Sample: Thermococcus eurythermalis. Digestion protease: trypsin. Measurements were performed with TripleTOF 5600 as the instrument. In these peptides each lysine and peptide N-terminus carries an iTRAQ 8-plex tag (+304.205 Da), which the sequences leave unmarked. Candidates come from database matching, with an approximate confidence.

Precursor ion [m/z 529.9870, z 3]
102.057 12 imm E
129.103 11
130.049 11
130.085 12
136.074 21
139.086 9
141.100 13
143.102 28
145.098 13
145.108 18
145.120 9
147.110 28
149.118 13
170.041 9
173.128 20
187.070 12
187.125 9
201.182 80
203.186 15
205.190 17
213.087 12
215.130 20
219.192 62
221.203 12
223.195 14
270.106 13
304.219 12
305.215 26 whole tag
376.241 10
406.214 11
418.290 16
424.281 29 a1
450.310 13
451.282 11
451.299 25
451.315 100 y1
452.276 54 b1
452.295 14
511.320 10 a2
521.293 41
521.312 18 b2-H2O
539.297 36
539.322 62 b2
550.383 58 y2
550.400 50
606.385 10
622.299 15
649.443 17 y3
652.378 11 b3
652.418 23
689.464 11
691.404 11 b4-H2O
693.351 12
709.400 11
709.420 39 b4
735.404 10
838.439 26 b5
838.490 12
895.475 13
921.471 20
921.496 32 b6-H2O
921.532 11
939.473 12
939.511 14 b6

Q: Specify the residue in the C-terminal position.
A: That is lysine (K).

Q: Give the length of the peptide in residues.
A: Number of residues: 9.

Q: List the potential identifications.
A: FSLGETVVK
Chance of being right: 0.99

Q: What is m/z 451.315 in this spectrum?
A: At m/z 451.315 the ion is y1, which denotes the last residue (K), charge 1+.

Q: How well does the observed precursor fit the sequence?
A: With a calculated m/z of 529.9904, the error comes to -6.4 ppm.

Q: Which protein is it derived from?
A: tRNA N6-adenosine threonylcarbamoyltransferase (kae1, A0A097QRZ7), residues 304 to 312.

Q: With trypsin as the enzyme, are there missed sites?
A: The peptide contains none.